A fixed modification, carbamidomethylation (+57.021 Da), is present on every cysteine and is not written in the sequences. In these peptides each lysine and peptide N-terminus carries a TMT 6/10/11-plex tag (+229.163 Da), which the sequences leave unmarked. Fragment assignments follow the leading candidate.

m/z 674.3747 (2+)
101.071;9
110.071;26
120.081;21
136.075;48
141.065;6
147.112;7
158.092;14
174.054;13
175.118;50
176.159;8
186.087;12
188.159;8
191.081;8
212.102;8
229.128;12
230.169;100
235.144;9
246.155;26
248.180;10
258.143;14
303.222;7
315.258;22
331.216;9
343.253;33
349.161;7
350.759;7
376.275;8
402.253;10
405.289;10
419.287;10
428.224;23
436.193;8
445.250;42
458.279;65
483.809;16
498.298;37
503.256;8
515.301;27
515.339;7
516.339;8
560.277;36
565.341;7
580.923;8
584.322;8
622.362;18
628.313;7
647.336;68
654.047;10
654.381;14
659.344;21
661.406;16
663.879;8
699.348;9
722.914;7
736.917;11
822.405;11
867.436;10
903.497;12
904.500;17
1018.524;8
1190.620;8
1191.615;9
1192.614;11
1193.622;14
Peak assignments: y1 +R 175.118, y4 +AAQ 445.250, y5 +D 560.277, y6 +V 659.344, b1 +T 331.216, b2 +A 402.253, b3 +L 515.339, b7 903.497, y1-NH3 158.092, y4-NH3 428.224, a1 303.222, immonium Q 101.071, tag ion 230.169
Best candidate: TALSSVDAAQR
Posterior probability: 0.95
Formula: C53[13C]4H99N16[15N]O20; Theoretical neutral mass: 1346.7357 Da; Precursor mass error: -0.6 ppm; Matched intensity: 30%; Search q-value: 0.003

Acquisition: organism=Mus musculus. Streptavidin pull-down of p110δ-AviTag or control from lysates; in-gel trypsin digestion; TMT10plex labelling; high-pH reversed-phase fractionation; nLC-MS/MS on Q Exactive Plus with HCD. Sample details: material: CD4+ T cell blasts; extract: streptavidin affinity purification; mixed: p110δ-AviTag vs control pull-down, unstimulated vs TCR-stimulated. The protease here was trypsin. The mass spectrometer used was Q Exactive Plus, with HCD as the fragmentation method.